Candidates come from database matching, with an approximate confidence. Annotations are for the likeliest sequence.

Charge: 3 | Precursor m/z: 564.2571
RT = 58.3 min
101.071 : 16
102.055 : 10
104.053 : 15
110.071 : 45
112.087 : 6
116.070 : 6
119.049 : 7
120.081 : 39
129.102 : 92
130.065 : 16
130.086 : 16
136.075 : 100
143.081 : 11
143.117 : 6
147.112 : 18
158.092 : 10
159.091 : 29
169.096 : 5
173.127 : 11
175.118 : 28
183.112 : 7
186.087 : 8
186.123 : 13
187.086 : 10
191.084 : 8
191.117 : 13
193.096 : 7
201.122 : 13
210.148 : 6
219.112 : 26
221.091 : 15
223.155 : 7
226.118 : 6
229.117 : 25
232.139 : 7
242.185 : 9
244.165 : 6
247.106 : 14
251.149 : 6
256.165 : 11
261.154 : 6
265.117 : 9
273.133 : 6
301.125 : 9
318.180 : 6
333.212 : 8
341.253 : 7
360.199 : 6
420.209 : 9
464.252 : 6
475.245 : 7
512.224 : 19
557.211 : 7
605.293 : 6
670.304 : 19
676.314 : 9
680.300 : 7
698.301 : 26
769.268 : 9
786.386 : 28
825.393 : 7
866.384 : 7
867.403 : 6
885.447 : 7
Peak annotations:
  420.209 y_4
  605.293 y_6
  676.314 y_7
  301.125 b_2
  512.224 b_5
  698.301 b_6
  102.055 y_1-H2O
  680.300 b_6-H2O
  866.384 b_8-H2O
  273.133 a_2
  670.304 a_6
  104.053 imm. M
  110.071 imm. H
  136.075 imm. Y
  159.091 imm. W
Top hit: HYGPGWVSMANAGKDT
Confidence: leaning, 75%
Other possibilities: none in contention
Neutral mass: 1689.749 Da

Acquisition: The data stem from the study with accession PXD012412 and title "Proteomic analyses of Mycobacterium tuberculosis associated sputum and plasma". The study's record names Mycobacterium tuberculosis and Homo sapiens. Proteomic survey of sputum and blood plasma from people with active tuberculosis, latent tuberculosis and healthy individuals, aiming to find biomarkers that distinguish infection outcomes. Conditions of this sample: extract: FASP tryptic digest. Protein cleavage by trypsin. Acquisition details: instrument Q Exactive, fragmentation HCD.